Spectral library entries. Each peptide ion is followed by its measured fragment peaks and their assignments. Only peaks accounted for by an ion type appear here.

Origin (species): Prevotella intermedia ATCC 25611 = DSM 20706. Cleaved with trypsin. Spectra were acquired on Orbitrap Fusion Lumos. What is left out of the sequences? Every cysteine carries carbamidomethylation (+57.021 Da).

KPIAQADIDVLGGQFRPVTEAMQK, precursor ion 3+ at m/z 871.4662
129.10,100.0 <y_1-H2O>; 130.09,27.8 <y_1-NH3>; 147.11,58.4 <y_1>; 183.15,46.8 <internal PI-CO>; 200.10,29.1 <internal AQ>; 211.14,26.5 <internal PI>; 226.15,36.6 <b_2>; 257.16,38.3 <y_2-H2O>; 258.14,61.3 <y_2-NH3>; 275.17,31.6 <y_2>;
321.23,56.3 <b_3-H2O>; 339.24,47.0 <b_3>; 410.28,31.4 <b_4>; 477.25,29.3 <y_4>; 724.40,26.8 <b_7>; 830.95,25.3 <y_15++>; 831.45,32.4 <y_15++ M+1>; 865.46,34.9 <prec-H2O+++>; 865.79,70.3 <prec-NH3+++>; 952.51,44.9 <b_9>;
1038.03,29.1 <y_19++>; 1038.54,44.5 <y_19++ M+1>; 1051.58,30.7 <b_10>; 1068.57,28.5 <b_20++>; 1093.56,26.3 <y_20-NH3++>; 1104.09,52.2 <b_21++>; 1104.60,79.2 <b_21++ M+1>; 1137.58,39.7 <y_21++>; 1138.08,69.3 <y_21++ M+1>; 1169.61,46.7 <b_22++>;
1234.15,25.8 <y_23-NH3++>; 1242.65,31.1 <y_23++>; 1448.73,60.6 <y_13>; 1561.81,26.0 <y_14>; 1562.82,28.5 <y_14 M+1>
Chance of being right: 99%

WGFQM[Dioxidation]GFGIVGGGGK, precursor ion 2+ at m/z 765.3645
120.08,51.3 <F immonium>; 129.10,26.4 <y_1-H2O>; 147.11,16.0 <y_1>; 159.09,66.7 <W immonium>; 244.11,38.9 <b_2>; 261.16,11.7 <y_3>; 276.13,14.7 <internal FQ>; 318.18,17.4 <y_4>; 375.20,100.0 <y_5>; 391.18,29.0 <b_3>;
474.27,60.1 <y_6>; 644.37,39.3 <y_8>; 665.24,13.5 <b_5-NH3>; 756.85,19.1 <prec-NH3++>; 848.46,61.6 <y_10>; 1011.49,61.9 <y_11>; 1122.53,43.6 <y_12-NH3>; 1139.55,22.2 <y_12>; 1343.64,38.7 <y_14>
Chance of being right: 90%

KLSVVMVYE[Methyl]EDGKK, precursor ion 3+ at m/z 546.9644
104.05,17.9 <M immonium>; 129.10,73.4 <y_1-H2O>; 136.08,64.1 <Y immonium>; 147.11,24.6 <y_1>; 286.18,12.7 <internal SVV>; 332.23,19.8 <y_3>; 417.22,9.5 <internal SVVM>; 428.29,10.2 <b_4>; 441.71,14.9 <y_7++>; 447.26,12.0 <y_4>;
510.33,10.3 <b_5-NH3>; 527.36,43.2 <b_5>; 558.29,9.4 <y_5-H2O>; 576.30,32.0 <y_5>; 658.40,61.6 <b_6>; 719.36,64.4 <y_6>; 757.47,36.0 <b_7>; 882.42,100.0 <y_7>; 981.49,25.0 <y_8>; 1112.53,16.3 <y_9>
Chance of being right: 90%